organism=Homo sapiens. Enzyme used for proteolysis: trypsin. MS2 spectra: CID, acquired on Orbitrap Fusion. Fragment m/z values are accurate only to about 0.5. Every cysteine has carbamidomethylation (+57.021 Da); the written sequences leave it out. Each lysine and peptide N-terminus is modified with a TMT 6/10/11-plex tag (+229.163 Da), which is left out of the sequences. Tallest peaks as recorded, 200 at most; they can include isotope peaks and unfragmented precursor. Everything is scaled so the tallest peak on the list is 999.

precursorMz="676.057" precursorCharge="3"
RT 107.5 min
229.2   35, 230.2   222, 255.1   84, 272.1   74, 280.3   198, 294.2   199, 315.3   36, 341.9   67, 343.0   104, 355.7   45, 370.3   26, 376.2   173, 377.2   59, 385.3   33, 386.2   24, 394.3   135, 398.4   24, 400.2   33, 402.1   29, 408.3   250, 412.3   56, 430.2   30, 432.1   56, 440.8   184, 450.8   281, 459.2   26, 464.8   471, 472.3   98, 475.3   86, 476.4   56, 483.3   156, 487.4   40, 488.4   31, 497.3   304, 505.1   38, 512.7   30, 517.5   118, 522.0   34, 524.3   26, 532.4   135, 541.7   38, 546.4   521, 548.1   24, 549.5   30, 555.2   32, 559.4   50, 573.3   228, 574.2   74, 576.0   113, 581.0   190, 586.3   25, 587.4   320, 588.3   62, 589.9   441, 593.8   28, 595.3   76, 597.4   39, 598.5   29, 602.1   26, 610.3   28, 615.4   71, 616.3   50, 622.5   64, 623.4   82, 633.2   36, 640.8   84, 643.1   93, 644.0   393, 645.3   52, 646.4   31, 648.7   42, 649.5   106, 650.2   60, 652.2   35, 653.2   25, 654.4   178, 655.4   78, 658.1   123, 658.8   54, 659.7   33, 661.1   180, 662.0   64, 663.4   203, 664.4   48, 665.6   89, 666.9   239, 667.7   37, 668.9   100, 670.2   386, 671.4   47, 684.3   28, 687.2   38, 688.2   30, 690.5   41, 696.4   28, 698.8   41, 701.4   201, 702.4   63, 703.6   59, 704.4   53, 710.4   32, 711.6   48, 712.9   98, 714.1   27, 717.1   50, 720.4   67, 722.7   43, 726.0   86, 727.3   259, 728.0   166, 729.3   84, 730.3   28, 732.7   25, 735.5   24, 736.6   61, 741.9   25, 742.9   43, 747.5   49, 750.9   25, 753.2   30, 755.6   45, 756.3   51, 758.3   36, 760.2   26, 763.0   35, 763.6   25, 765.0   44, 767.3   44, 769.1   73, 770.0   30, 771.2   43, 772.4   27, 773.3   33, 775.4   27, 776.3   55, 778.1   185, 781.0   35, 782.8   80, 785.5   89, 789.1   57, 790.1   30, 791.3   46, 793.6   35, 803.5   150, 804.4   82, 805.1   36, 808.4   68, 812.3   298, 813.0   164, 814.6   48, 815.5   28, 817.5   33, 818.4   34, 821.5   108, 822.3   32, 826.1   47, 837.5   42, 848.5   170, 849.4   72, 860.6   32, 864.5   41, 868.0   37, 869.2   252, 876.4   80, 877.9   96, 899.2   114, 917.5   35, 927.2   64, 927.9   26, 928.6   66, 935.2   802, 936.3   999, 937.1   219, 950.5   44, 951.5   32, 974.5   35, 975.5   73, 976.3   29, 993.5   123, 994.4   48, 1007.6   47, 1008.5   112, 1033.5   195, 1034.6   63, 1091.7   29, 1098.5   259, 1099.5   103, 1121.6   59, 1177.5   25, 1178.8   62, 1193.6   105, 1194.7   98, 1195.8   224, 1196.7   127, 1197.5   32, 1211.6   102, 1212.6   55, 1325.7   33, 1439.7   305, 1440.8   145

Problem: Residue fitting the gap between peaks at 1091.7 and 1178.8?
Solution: The interval measures 87.1 and matches serine (S), residue mass 87.0.

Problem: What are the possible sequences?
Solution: {"KPMLYSFQTSLPR": "99%"}

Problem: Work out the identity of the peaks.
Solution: 255.1 (y_2-NH3), 272.1 (y_2), 294.2 (b_1(2+)), 385.3 (y_3), 408.3 (b_3(2+)), 464.8 (b_4(2+)), 472.3 (y_4), 546.4 (b_5(2+)), 573.3 (y_5), 574.2 (y_5 M+1), 581.0 (b_6-H2O(2+)), 587.4 (b_1), 588.3 (b_1 M+1), 589.9 (b_6(2+)), 654.4 (b_7-H2O(2+)), 670.2 (precursor-H2O(3+)), 701.4 (y_6), 702.4 (y_6 M+1), 727.3 (b_8(2+)), 778.1 (b_9(2+)), 821.5 (b_10(2+)), 848.5 (y_7), 849.4 (y_7 M+1), 869.2 (b_11-H2O(2+)), 877.9 (b_11(2+)), 928.6 (b_4), 1091.7 (b_5), 1098.5 (y_9), 1099.5 (y_9 M+1), 1178.8 (b_6), 1193.6 (y_10-H2O), 1194.7 (y_10-H2O M+1), 1211.6 (y_10), 1212.6 (y_10 M+1), 1325.7 (b_7), 1439.7 (y_12), 1440.8 (y_12 M+1)

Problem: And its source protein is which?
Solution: Carnitine O-palmitoyltransferase 1, liver isoform (CPT1A, P50416), residues 161 to 173.